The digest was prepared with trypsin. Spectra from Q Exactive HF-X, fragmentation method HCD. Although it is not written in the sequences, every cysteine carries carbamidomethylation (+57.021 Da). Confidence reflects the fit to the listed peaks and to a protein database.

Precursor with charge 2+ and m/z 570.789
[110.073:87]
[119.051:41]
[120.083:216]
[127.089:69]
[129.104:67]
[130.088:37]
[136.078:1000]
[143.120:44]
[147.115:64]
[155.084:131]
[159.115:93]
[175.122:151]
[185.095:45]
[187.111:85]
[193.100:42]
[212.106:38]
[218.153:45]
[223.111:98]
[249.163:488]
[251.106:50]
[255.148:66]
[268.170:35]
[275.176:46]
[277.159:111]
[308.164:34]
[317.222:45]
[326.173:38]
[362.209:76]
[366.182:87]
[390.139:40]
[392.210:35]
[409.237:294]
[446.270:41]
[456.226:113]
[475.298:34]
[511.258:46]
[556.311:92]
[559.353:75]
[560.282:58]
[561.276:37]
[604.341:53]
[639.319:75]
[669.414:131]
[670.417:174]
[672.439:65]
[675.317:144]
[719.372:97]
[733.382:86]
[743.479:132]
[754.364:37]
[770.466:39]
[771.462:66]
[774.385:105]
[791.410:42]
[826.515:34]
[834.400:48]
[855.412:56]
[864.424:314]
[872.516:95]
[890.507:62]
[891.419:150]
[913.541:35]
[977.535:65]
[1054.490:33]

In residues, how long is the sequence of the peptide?
10 amino acid residues.

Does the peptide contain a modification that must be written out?
Negative.

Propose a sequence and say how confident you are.
YIMEELSAGK
Assignment confidence: fairly confident
Close rivals: -

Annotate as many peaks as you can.
* 129.104 = y1-H2O
* 130.088 = y1-NH3
* 136.078 = imm Y
* 147.115 = y1
* 187.111 = y2-NH3
* 249.163 = a2
* 275.176 = y3
* 277.159 = b2
* 362.209 = y4
* 390.139 = internal MEE
* 475.298 = y5
* 604.341 = y6
* 733.382 = y7
* 864.424 = y8
Probably co-isolated: YSM[Oxidation]ALLEVAK (2+), giving y2 218.153, b2 251.106, y3 317.222, y4 446.270, y5 559.353, y6 672.439, y7 743.479